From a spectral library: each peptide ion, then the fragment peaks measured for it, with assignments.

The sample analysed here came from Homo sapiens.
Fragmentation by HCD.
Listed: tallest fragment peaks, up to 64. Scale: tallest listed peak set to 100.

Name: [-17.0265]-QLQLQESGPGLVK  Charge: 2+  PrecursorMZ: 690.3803
101.071 : 26 = immonium Q / 110.071 : 1 /
116.071 : 4 / 120.080 : 1 /
129.066 : 4 / 129.102 : 5 = y1-H2O /
130.086 : 6 = y1-NH3 / 131.118 : 1 /
136.075 : 2 / 143.081 : 2 /
147.112 : 14 = y1 / 159.091 : 2 /
161.092 : 2 / 171.076 : 2 /
171.113 : 2 = GL internal / 189.087 : 4 = ES-CO internal /
197.128 : 13 = a2 / 214.154 : 2 = LQ-CO internal /
217.081 : 2 = ES internal / 225.123 : 17 = b2 /
227.102 : 1 / 228.171 : 2 = y2-H2O /
241.082 : 2 / 242.149 : 11 = LQ internal /
246.181 : 16 = y2 / 258.108 : 5 = QE internal /
325.186 : 8 = a3 / 345.141 : 1 = QES internal /
353.181 : 100 = b3 / 359.264 : 3 = y3 /
367.234 : 2 = PGLV internal / 370.208 : 2 = QLQ internal /
371.192 : 2 = LQE internal / 394.208 : 2 /
410.165 : 2 / 412.219 : 2 /
421.244 : 3 / 438.271 : 4 = a4 /
448.744 : 4 = y9-H2O^2 / 449.240 : 2 = b4-NH3 /
466.265 : 13 = b4 / 472.276 : 3 /
483.290 : 2 = LQLQ internal / 511.286 : 2 /
513.337 : 9 = y5 / 523.251 : 3 /
539.209 : 3 / 541.262 : 2 /
569.317 : 4 = y11-H2O^2 / 570.360 : 15 = y6 /
594.326 : 2 = b5 / 640.325 : 2 /
652.295 : 2 / 657.391 : 27 = y7 /
723.369 : 5 = b6 / 768.422 : 8 = y8-H2O /
786.434 : 35 = y8 / 879.465 : 2 /
896.482 : 4 = y9-H2O / 897.467 : 18 = y9-NH3 /
914.492 : 21 = y9 / 992.537 : 2 /
1010.558 : 1 = y10-NH3 / 1027.575 : 12 = y10
Confidence in the match: firm

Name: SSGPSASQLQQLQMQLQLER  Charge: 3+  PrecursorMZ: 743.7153
129.066 : 7 / 136.076 : 25 /
175.119 : 32 = y1 / 197.128 : 7 /
201.123 : 15 / 216.098 : 11 = SQ internal /
225.123 : 6 / 240.098 : 6 /
242.149 : 35 = QL internal / 250.117 : 26 /
257.124 : 7 = QQ internal / 260.106 : 15 = QM internal /
278.114 : 6 / 299.061 : 18 /
301.059 : 12 / 304.161 : 26 = y2 /
313.025 : 12 / 329.182 : 6 = SQL internal /
353.181 : 7 / 359.030 : 6 /
361.025 : 13 / 370.209 : 17 = QLQ internal /
391.198 : 13 / 417.245 : 32 = y3 /
440.215 : 5 / 451.192 : 14 /
469.202 : 24 = b6-H2O / 487.216 : 18 = b6 /
514.269 : 15 = y8-H2O^2 / 536.256 : 22 /
545.305 : 39 = y4 / 585.300 : 6 /
628.343 : 35 / 634.844 : 6 = y10-H2O^2 /
658.389 : 59 = y5 / 699.377 : 12 /
702.304 : 13 = b8 / 703.318 : 5 /
745.394 : 6 / 769.408 : 14 /
786.445 : 59 = y6 / 791.399 : 13 /
797.376 : 7 = b9-H2O / 815.391 : 24 = b9 /
827.433 : 7 / 883.443 : 5 /
917.486 : 100 = y7 / 920.482 : 14 /
920.986 : 17 / 922.007 : 9 /
943.446 : 19 = b10 / 977.531 : 14 /
1028.527 : 19 = y8-NH3 / 1029.513 : 15 /
1045.546 : 84 = y8 / 1053.505 : 6 = b11-H2O /
1054.486 : 12 = b11-NH3 / 1071.519 : 22 /
1072.509 : 15 / 1158.629 : 28 = y9 /
1185.587 : 5 / 1270.640 : 5 /
1286.689 : 7 = y10 / 2241.867 : 6
Confidence in the match: firm

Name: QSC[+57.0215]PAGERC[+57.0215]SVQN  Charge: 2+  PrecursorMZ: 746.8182
101.071 : 17 = a1 / 110.072 : 7 /
129.102 : 6 / 133.043 : 54 = immonium C(cam) /
133.060 : 18 = y1 / 147.113 : 6 /
170.093 : 7 / 171.078 : 9 /
180.077 : 7 / 188.104 : 6 = a2 /
198.088 : 19 = b2-H2O / 199.073 : 8 = b2-NH3 /
216.098 : 15 = b2 / 227.066 : 15 /
228.135 : 6 = VQ internal / 243.109 : 32 = y2-H2O /
244.093 : 36 = y2-NH3 / 261.120 : 28 = y2 /
305.183 : 7 / 329.130 : 8 = C[+57.0215]PA internal /
340.109 : 8 / 341.091 : 28 /
341.219 : 6 / 358.117 : 31 = b3-H2O /
359.100 : 17 = b3-NH3 / 365.147 : 7 /
376.129 : 33 = b3 / 377.202 : 10 /
416.299 : 14 / 439.230 : 7 /
456.158 : 9 = b4-NH3 / 478.253 : 6 /
493.232 : 12 / 527.196 : 8 = b5-NH3 /
550.743 : 12 = y10-NH3^2 / 559.253 : 16 = y10^2 /
559.762 : 10 / 573.245 : 7 /
607.755 : 10 = b11-H2O^2 / 618.335 : 8 /
630.768 : 7 / 639.273 : 13 = y11^2 /
671.785 : 19 = b12-H2O^2 / 718.314 : 6 /
728.401 : 7 / 728.809 : 10 /
729.291 : 55 / 737.810 : 76 = precursor-H2O^2 /
763.353 : 12 = y6 / 817.367 : 8 /
857.398 : 6 / 932.394 : 13 = y8-NH3 /
949.418 : 25 = y8 / 985.453 : 14 /
1020.452 : 7 = y9 / 1026.524 : 19 /
1100.482 : 34 = y10-NH3 / 1116.431 : 11 = b10-NH3 /
1117.508 : 100 = y10 / 1187.494 : 11 /
1204.519 : 11 = a11 / 1215.489 : 24 = b11-NH3 /
1232.517 : 17 = b11 / 1277.528 : 14 = y11
Confidence in the match: firm